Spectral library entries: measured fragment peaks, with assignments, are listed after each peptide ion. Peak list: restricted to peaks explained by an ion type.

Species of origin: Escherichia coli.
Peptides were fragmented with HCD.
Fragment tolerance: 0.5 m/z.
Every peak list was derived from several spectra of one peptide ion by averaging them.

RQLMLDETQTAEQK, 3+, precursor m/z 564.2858
258.2 <31> y2-NH3
267.2 <26> b2-H2O
275.2 <39> y2
386.2 <39> y3-H2O
398.3 <54> b3
475.3 <32> y4
529.4 <98> b4
530.3 <34> b4 13C
576.3 <63> y5
642.4 <66> b5
687.4 <34> y6-NH3
704.4 <30> y6
757.4 <100> b6
758.4 <43> b6 13C
773.4 <45> b13++
805.4 <32> y7
886.5 <64> b7
887.4 <28> b7 13C
ID confidence: secure, 99%

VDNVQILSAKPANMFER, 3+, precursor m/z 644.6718
215.2 <16> b2
312.2 <6> b3-NH3
329.2 <26> b3
400.3 <12> a4
428.3 <7> b4
432.9 <10> y7++
575.9 <13> y10++
632.5 <22> y11++
689.1 <14> y12++
696.4 <6> y5
753.1 <25> y13++
767.4 <7> y6
802.6 <9> y14++
859.6 <16> y15++
864.4 <100> y7
865.5 <45> y7 13C
917.3 <22> y16++
922.6 <10> b9-H2O
974.6 <7> y8-H2O
992.5 <13> y8
993.5 <7> y8 13C
1063.6 <13> y9
1064.5 <6> y9 13C
1150.6 <28> y10
1151.5 <17> y10 13C
1263.6 <26> y11
1264.6 <14> y11 13C
1376.7 <7> y12
1377.8 <5> y12 13C
ID confidence: secure, 99%

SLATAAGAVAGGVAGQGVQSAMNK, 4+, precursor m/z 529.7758
201.1 <65> b2
243.1 <41> y2-H2O
261.2 <47> y2
444.2 <41> b5
463.3 <35> y4
497.4 <38> b6-H2O
532.3 <50> y5-H2O
550.3 <71> y5
554.3 <46> b7-H2O
625.4 <71> b8-H2O
643.4 <86> b8
644.3 <39> b8 13C
678.4 <100> y6
679.4 <44> y6 13C
742.5 <97> b9
743.5 <43> b9 13C
834.5 <95> y8
1019.5 <54> y10
1020.6 <38> y10 13C
1090.6 <46> y11
ID confidence: secure, 99%

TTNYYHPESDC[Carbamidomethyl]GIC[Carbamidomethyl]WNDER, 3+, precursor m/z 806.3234
203.1 <10> b2
286.2 <4> y2-H2O
299.1 <5> b3-H2O
304.2 <42> y2
317.2 <4> b3
440.3 <10> y6++
480.2 <5> b4
533.3 <30> y4
534.3 <6> y4 13C
719.4 <42> y5
720.2 <13> y5 13C
752.4 <5> a6
780.4 <10> b6
781.4 <6> b6 13C
819.4 <11> y13++
862.4 <12> y6-NH3
879.4 <100> y6
880.4 <34> y6 13C
887.9 <8> y14++
969.5 <5> y15++
992.5 <8> y7
1006.4 <7> b8
1049.4 <18> y8
1050.6 <12> y8 13C
1108.2 <17> y17++
1158.6 <5> y18++
1208.5 <7> b10
1209.5 <15> y9
1210.5 <7> y9 13C
1324.5 <8> y10
1325.6 <5> y10 13C
1411.4 <11> y11
1425.6 <24> b12
1426.5 <14> b12 13C
ID confidence: secure, 99%